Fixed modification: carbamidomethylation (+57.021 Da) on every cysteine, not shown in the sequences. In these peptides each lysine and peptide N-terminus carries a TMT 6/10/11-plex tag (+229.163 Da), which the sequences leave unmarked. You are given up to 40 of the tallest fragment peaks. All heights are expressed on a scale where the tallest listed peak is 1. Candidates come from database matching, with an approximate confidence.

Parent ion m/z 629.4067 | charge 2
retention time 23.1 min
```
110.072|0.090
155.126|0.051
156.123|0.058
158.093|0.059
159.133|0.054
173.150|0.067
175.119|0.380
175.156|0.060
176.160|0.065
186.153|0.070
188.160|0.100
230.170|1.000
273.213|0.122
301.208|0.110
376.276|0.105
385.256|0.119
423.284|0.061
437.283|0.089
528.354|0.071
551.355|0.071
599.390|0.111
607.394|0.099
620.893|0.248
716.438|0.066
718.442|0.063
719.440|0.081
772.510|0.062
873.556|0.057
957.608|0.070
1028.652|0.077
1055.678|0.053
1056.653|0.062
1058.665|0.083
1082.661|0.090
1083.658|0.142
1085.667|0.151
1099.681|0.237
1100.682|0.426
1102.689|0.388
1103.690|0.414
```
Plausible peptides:
  ANKTPIR 45%
  ANKTPLR 45%
Leucine and isoleucine cannot be told apart here.
Precursor neutral mass: 1256.799 Da
Labelled peaks (top candidate): 175.119: y1; 385.256: y3; 957.608: y6; 301.208: b1; 772.510: b3; 873.556: b4; 437.283: b4++; 158.093: y1-NH3; 273.213: a1; 620.893: p-NH3++; 230.170: tag ion

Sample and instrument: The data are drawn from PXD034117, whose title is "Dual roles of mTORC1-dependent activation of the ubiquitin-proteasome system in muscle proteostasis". The sample was prepared from Mus musculus. Experimental condition: material: skeletal muscle. Digestion enzyme: trypsin. Recorded on Q Exactive HF.